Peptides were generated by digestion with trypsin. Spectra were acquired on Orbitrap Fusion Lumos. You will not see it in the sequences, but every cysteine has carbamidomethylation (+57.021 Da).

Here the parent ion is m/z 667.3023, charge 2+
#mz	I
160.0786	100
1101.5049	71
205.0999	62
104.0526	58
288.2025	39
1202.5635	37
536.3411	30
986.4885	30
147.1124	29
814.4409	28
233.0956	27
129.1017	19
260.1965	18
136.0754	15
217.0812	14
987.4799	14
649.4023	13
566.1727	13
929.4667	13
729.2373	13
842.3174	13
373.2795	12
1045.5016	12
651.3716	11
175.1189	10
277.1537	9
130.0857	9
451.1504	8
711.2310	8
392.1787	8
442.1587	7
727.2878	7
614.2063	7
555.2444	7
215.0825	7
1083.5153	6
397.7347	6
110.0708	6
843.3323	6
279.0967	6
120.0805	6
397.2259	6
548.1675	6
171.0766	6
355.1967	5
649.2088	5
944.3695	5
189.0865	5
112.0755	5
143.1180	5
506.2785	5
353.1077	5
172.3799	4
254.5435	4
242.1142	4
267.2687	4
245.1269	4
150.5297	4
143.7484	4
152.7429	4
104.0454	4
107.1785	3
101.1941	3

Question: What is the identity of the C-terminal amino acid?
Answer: Lysine (K)

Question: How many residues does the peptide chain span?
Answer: 11 amino acid residues.

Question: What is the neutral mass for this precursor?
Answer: 1332.590 Da, i.e. (m/z − 1.00728) × 2.

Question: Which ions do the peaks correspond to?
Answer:
M immonium	104.0526
y1-H2O	129.1017
y1-NH3	130.0857
Y immonium	136.0754
y1	147.1124
TD-CO internal	189.0865
a2	205.0999
b2-H2O	215.0825
TD internal	217.0812
b2	233.0956
y2	260.1965
YL internal	277.1537
DY internal	279.0967
y3	373.2795
DYL internal	392.1787
YDY internal	442.1587
y4	536.3411
YDYL internal	555.2444
y5	651.3716
y6	814.4409
y7	929.4667
y8	986.4885
y9-H2O	1083.5153
y9	1101.5049
y10	1202.5635

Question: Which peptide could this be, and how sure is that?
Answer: {"MTDGDYDYLIK": "very strong"}

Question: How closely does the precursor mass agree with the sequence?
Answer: The m/z calculates to 667.3027, so the error is -0.5 ppm.